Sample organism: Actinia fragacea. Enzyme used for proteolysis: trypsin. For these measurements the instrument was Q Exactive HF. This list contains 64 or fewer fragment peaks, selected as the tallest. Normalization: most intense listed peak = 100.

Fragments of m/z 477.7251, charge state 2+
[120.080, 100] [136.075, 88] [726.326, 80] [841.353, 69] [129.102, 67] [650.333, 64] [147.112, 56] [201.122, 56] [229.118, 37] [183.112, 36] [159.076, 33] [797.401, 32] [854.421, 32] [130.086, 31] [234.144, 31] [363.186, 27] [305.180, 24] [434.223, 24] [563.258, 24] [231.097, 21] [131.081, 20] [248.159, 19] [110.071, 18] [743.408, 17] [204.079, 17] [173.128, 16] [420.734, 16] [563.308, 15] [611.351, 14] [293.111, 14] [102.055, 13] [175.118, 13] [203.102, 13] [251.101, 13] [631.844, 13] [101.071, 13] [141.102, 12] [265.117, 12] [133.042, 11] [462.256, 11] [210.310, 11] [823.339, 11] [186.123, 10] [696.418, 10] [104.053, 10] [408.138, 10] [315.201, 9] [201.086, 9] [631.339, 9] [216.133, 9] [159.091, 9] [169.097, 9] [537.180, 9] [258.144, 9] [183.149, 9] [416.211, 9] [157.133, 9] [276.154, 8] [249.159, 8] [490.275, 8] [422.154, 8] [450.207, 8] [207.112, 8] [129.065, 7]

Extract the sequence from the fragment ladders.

For precursor m/z 477.7251 and charge 2+: neutral mass 953.436 Da.

We read the y series from the C-terminus, starting from water plus a proton (19.018):
y1 147.112: +128.094 = K
y2 234.144: +87.032 = S
y3 305.180: +71.036 = A
y4 434.223: +129.043 = E
y6 726.326: +292.103 = a gap that fits E + Y (order open)
y7 841.353: +115.027 = D
Going from the last y ion to the whole peptide (MH+): 113.09 = L/I

Putting the steps together: LD<gap 292.103>EASK. This is not a full sequence. L stands for leucine or isoleucine, which have the same mass.

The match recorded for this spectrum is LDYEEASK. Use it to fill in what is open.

292.103: YE, 292.106 by calculation
Whole peptide: calculated 953.434 Da, measured 953.436.

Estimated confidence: 0.99
Ions assigned:
102.055 → immonium E
129.102 → y1-H2O
130.086 → y1-NH3
136.075 → immonium Y
147.112 → y1
201.122 → a2
216.133 → y2-H2O
229.118 → b2
234.144 → y2
305.180 → y3
408.138 → internal-DYE
416.211 → y4-H2O
422.154 → internal-YEE
434.223 → y4
537.180 → internal-DYEE
726.326 → y6
823.339 → y7-H2O
841.353 → y7